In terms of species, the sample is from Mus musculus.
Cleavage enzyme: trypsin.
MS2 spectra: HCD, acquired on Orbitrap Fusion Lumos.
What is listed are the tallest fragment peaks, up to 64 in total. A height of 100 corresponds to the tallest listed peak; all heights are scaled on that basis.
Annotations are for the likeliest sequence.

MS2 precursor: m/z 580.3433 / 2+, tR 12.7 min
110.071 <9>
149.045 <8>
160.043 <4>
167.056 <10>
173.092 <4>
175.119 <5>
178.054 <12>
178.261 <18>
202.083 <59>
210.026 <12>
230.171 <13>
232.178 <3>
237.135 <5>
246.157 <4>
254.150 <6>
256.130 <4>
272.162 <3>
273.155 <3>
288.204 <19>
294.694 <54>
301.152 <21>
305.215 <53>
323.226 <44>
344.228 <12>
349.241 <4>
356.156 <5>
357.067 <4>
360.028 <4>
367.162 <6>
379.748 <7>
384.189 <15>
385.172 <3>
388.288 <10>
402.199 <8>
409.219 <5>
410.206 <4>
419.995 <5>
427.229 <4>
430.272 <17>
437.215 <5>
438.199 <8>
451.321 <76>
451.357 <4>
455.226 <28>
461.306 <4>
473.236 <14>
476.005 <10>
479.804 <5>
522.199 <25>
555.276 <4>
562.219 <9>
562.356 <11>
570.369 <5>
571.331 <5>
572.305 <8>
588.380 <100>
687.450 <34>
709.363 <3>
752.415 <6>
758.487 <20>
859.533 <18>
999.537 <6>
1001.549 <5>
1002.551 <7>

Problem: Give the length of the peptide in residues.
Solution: 8 residues.

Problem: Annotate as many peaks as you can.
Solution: 451.32 y1, 588.38 y2, 687.45 y3, 758.49 y4, 379.75 y4^2, 859.53 y5, 430.27 y5^2, 479.80 y6^2, 202.08 b2, 301.15 b3, 402.20 b4, 473.24 b5, 572.31 b6, 709.36 b7, 570.37 y2-18, 384.19 b4-18, 385.17 b4-17, 455.23 b5-18, 555.28 b6-17, 273.16 a3, 173.09 int TA, 237.14 int VH, 254.15 int VTA-18, 272.16 int VTA, 409.22 int TAVH, 110.07 Imm-H, 305.22 tag ion

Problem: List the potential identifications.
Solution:
* SNVTAVHK[+304.2071] (0.99)

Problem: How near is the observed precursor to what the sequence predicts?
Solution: A theoretical m/z of 580.3414 puts the error at +3.3 ppm.

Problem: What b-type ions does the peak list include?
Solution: b2, b3, b4, b5, b6 and b7.

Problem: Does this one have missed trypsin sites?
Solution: None present.